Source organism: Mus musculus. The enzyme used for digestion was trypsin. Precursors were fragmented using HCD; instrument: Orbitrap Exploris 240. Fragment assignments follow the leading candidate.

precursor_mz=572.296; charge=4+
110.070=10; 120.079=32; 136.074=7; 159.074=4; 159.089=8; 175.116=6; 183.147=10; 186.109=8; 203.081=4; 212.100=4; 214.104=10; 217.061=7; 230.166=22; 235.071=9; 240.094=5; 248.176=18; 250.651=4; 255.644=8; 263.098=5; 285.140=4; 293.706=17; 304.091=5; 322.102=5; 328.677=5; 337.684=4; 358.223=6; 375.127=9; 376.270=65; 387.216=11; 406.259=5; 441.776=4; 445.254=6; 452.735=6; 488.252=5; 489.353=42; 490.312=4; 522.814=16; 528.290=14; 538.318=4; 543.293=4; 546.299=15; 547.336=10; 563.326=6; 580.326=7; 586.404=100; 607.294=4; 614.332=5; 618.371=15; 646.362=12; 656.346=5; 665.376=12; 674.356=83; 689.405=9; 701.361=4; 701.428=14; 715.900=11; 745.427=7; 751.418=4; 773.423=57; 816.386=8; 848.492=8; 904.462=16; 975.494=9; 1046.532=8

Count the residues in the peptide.
It contains 17 residues.

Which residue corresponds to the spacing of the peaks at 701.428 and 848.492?
Gap of 147.064 observed, consistent with residue mass 147.068 for phenylalanine (F).

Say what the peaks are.
586.404 = y(3), 674.356 = b(4), 376.270 = y(1), 773.423 = b(5), 489.353 = y(2), 120.079 = F immonium, 230.166 = tag ion, 293.706 = y(3)^2+, 904.462 = b(6), 546.299 = b(3), 701.428 = y(4), 528.290 = b(3)-H2O, 646.362 = a(4), 235.071 = internal SM[+15.9949], 975.494 = b(7), 848.492 = y(5), 1046.532 = b(8), 217.061 = internal SM[+15.9949]-H2O, 745.427 = a(5), 358.223 = b(1), 445.254 = b(2), 322.102 = internal SM[+15.9949]S, 304.091 = internal SM[+15.9949]S-H2O, 263.098 = internal FD, 203.081 = internal MA, 159.074 = internal AS

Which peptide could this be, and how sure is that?
[+229.1629]-QSTQVMAASM[+15.9949]SAFDPLK[+229.1629], probability 0.99